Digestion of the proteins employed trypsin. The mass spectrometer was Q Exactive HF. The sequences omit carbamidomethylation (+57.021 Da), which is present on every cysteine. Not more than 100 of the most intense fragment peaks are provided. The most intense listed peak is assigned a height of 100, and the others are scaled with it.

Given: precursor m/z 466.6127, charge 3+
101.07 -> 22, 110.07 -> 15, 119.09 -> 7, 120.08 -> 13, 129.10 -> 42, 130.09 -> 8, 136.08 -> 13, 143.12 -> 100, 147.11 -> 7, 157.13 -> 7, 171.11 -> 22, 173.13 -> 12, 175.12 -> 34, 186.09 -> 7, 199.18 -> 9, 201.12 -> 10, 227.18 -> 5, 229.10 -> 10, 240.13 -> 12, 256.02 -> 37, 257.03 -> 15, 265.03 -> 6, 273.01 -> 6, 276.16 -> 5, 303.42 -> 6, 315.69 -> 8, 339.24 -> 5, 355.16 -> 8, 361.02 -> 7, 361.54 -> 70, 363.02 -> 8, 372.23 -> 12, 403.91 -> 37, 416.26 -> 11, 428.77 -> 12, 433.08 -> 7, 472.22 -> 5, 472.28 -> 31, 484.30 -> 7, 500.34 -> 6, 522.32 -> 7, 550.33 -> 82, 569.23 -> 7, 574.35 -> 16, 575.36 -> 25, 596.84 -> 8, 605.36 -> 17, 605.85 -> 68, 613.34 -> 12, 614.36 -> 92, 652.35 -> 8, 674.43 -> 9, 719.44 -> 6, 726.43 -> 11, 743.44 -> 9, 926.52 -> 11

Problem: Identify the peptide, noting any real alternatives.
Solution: AVQGVSLIEAVRR, 0.99

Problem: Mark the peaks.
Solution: 143.12 [a2], 614.36 [y11^2], 550.33 [y10^2], 605.85 [y11-17^2], 175.12 [y1], 472.28 [y8^2], 101.07 [immonium Q], 171.11 [b2], 605.36 [y11-18^2], 613.34 [y5-17], 372.23 [y6^2], 428.77 [y7^2], 173.13 [SL-28 internal], 726.43 [y6-17], 201.12 [SL internal], 743.44 [y6], 199.18 [LI-28 internal], 315.69 [y5^2], 484.30 [y4-17], 186.09 [QG internal], 227.18 [LI internal]

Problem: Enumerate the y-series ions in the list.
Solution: y1, y5, y6, y7, y8, y10 and y11.

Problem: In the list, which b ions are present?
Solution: b2.

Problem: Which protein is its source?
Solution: Thiamine-phosphate synthase (thiE, A0ABM5M288), residues 151 to 163.